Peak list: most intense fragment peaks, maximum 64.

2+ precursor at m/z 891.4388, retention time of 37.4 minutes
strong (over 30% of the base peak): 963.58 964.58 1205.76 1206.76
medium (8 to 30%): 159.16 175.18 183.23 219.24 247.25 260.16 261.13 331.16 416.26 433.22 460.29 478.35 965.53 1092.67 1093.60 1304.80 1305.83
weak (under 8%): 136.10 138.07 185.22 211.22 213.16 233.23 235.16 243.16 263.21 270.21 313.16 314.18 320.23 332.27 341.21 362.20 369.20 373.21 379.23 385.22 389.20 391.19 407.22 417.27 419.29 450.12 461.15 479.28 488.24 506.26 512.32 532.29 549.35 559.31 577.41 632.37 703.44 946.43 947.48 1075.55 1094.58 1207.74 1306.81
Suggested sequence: ASGDFVLEPYASEQLR
Confidence: very strong, 99%
Other possibilities: none
Chemical formula: C79H120N20O27; Precursor error: -0.1 ppm; Explained intensity: 62%; Cleavages seen: 10 of 15; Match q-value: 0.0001; Residues whose order the peaks leave open: A1-S2, G3-D4, P9-Y10, S12-E13, Q14-L15
Annotation:
imm Y 136.10
b(2) 159.16
y(1) 175.18
y(2)-H2O 270.21
b(4)-H2O 313.16
b(4)-NH3 314.18
b(4) 331.16
y(3) 416.26
y(3) M+1 417.27
b(5)-H2O 460.29
b(5) 478.35
b(5) M+1 479.28
a(6) 549.35
b(6)-H2O 559.31
b(6) 577.41
y(5) 632.37
y(6) 703.44
y(8) 963.58
y(8) M+1 964.58
y(9)-NH3 1075.55
y(9) 1092.67
y(9) M+1 1093.60
y(10) 1205.76
y(10) M+1 1206.76
y(11) 1304.80
y(11) M+1 1305.83

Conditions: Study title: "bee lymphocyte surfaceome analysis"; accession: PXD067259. The sample was obtained from Apis mellifera. Sample conditions: material: hemocytes; extract: cell-surface tryptic shaving peptides. Protease for the digest: trypsin. The peptide ions were fragmented by HCD; the mass spectrometer was Orbitrap Exploris 240. Fragment tolerance: 0.5 m/z.